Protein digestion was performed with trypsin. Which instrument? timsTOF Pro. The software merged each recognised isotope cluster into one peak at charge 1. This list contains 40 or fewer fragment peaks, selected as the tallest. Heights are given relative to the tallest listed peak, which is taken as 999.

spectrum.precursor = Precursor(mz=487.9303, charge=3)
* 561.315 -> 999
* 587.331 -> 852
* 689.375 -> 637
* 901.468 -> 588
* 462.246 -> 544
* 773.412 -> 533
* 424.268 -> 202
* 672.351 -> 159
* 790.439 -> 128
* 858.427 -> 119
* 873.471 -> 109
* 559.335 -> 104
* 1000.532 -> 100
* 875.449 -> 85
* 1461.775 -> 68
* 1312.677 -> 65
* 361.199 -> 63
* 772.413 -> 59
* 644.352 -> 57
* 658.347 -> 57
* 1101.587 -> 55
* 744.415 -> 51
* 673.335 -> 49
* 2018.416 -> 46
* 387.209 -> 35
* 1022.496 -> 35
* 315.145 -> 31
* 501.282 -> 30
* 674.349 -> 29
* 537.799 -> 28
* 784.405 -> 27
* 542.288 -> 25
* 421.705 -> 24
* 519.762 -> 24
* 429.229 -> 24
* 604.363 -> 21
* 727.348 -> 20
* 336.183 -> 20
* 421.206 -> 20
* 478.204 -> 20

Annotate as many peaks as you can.
315.145 → internal WQ
336.183 → y5-H2O²⁺
361.199 → y2
387.209 → b6²⁺
424.268 → b4
429.229 → y6-H2O²⁺
462.246 → y3
519.762 → y7²⁺
542.288 → b9-H2O²⁺
559.335 → a5
561.315 → y4
587.331 → b5
672.351 → y5-NH3
689.375 → y5
773.412 → b6
858.427 → y6-NH3
873.471 → a7
875.449 → y6
901.468 → b7
1000.532 → b8
1101.587 → b9
1461.775 → parent

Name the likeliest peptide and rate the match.
RPGLYWQVTWR - high

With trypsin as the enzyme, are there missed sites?
Zero.